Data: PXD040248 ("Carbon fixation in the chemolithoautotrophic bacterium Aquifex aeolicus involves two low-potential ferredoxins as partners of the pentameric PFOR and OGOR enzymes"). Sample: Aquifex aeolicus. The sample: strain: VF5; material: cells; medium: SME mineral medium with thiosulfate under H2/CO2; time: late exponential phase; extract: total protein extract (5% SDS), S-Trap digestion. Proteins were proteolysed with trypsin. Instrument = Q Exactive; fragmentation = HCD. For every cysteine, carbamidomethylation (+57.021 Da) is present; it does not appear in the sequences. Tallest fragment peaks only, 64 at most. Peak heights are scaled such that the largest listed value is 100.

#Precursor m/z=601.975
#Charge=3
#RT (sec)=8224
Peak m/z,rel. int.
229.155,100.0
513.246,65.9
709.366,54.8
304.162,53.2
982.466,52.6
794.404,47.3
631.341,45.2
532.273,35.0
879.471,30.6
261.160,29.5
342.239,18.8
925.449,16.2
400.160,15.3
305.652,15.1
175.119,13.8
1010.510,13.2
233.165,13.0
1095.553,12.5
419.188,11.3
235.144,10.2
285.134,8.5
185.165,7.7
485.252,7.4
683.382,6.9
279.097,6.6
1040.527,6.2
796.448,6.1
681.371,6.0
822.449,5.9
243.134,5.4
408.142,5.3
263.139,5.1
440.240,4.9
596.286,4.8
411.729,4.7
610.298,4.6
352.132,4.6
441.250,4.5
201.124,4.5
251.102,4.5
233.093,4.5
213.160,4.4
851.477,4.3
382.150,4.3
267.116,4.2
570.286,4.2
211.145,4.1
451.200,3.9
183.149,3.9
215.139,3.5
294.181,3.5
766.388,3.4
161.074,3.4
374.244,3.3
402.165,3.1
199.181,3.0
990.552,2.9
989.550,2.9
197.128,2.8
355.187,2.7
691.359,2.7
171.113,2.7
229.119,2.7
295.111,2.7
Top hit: HFDIPVIGMYVIDER, confident
Mods: none
Molecular formula: C83H126N20O23S
Intensity explained: 71%
Cleavages seen: 13 of 14
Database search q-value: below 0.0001
Protein's organism: Aquifex aeolicus
Precursor neutral mass: 1802.903 Da
Residues whose order the peaks leave open: H1-F2
Peak labels: 175.119 is y_1; 304.162 is y_2; 419.188 is y_3; 532.273 is y_4; 631.341 is y_5; 794.404 is y_6; 925.449 is y_7; 982.466 is y_8; 1095.553 is y_9; 285.134 is b_2; 400.160 is b_3; 513.246 is b_4; 610.298 is b_5; 305.652 is b_5^2; 709.366 is b_6; 355.187 is b_6^2; 822.449 is b_7; 411.729 is b_7^2; 879.471 is b_8; 440.240 is b_8^2; 1010.510 is b_9; 402.165 is y_3-NH3; 382.150 is b_3-H2O; 691.359 is b_6-H2O; 485.252 is a_4; 681.371 is a_6; 851.477 is a_8; 171.113 is int. IG; 183.149 is int. IP-CO; 185.165 is int. VI-CO; 197.128 is int. PV; 201.124 is int. DI-CO; 211.145 is int. IP; 213.160 is int. VI; 229.119 is int. DI; 235.144 is int. YV-CO; 263.139 is int. YV; 267.116 is int. MY-CO; 295.111 is int. MY; 352.132 is int. GMY; 451.200 is int. GMYV